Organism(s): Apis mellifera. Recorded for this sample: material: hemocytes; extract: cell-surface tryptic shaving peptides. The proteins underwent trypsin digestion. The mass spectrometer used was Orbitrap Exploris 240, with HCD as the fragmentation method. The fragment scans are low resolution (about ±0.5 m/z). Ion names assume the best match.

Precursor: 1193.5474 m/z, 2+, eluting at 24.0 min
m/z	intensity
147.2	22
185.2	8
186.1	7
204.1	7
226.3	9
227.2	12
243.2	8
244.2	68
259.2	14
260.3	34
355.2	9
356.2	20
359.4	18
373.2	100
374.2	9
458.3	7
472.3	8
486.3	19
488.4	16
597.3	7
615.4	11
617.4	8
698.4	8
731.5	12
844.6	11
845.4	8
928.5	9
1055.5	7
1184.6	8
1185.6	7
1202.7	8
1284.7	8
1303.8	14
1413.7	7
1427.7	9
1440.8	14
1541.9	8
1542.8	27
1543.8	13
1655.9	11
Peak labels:
147.2 → y1
226.3 → b2-H2O
227.2 → b2-NH3
243.2 → y2-NH3
244.2 → b2
260.3 → y2
355.2 → b3-H2O
356.2 → b3-NH3
359.4 → y3
373.2 → b3
374.2 → b3 isotope
458.3 → a4
486.3 → b4
488.4 → y4
597.3 → b5-H2O
615.4 → b5
617.4 → y5
731.5 → y6
844.6 → y7
845.4 → b7
928.5 → b8-H2O
1055.5 → a9
1202.7 → y10
1303.8 → y11
1427.7 → b12
1440.8 → y12
1541.9 → y13
1542.8 → b13
1543.8 → b13 isotope
1655.9 → b14
Putative peptide: DQEIEETTHTNEDINEEVIK
Certainty: 99%
Mods: none
Precursor mass error: -0.7 ppm
Bonds covered: 16 of 19
Species: Apis mellifera
Stretches of unproven order: D1-Q2, E6-T7, N11-E12